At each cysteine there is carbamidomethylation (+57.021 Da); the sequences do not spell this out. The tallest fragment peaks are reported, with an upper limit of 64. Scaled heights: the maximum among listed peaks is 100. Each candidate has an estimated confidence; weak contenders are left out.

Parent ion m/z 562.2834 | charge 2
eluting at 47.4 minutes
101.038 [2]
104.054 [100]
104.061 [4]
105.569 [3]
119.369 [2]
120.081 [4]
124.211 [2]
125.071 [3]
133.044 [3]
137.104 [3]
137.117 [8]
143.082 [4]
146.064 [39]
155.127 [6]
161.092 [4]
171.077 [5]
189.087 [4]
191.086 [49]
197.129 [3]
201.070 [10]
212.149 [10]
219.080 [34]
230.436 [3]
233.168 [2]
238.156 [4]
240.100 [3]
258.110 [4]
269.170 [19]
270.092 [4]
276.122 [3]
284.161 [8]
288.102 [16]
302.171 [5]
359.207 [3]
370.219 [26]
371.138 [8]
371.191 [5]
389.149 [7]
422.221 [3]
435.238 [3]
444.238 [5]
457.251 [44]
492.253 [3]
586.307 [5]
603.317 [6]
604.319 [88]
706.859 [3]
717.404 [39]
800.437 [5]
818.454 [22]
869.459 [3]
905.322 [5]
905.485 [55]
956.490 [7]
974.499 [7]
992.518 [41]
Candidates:
* MSSTIFSTGGK[+8.0142]	near certain
Modifications: a heavy SILAC label on K11
Theoretical neutral mass: 1122.5471 Da
Share of listed intensity explained: 83%
Bonds covered: 10 of 10
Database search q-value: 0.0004
From protein: Serine/threonine-protein kinase PAK 2 (PAK2, Q13177)
Order not shown by the fragments: none
Fragment assignments: 104.05 -> imm(M) | 604.32 -> y6 | 905.49 -> y9 | 191.09 -> a2 | 457.25 -> y5 | 992.52 -> y10 | 717.40 -> y7 | 219.08 -> b2 | 370.22 -> y4 | 818.45 -> y8 | 269.17 -> y3 | 288.10 -> b3-H2O | 201.07 -> b2-H2O | 212.15 -> y2 | 137.12 -> y1-H2O | 284.16 -> STI-H2O internal | 389.15 -> b4-H2O | 974.50 -> y10-H2O | 155.13 -> y1 | 444.24 -> y9-H2O++ | 586.31 -> y6-H2O | 171.08 -> ST-H2O internal | 800.44 -> y8-H2O | 302.17 -> STI internal | 258.11 -> SST-H2O internal | 189.09 -> ST internal | 120.08 -> imm(F) | 161.09 -> ST-CO internal | 359.21 -> y7++ | 276.12 -> SST internal

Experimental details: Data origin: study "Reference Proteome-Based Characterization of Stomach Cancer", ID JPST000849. Taxon: Homo sapiens. Quantitative proteomic characterization of stomach (gastric) cancer cell lines using a SILAC-labelled reference proteome as an internal standard. Several gastric cancer cell lines (SNU-1, SNU-5, SNU-16, MKN-45, MKN-74) were analysed with replicates and peptide fractionation. Sample conditions: strain: SNU-5; material: cells; health: stomach cancer; fraction: fraction 7. Cleavage enzyme: trypsin. Run on Q Exactive, fragmented with HCD.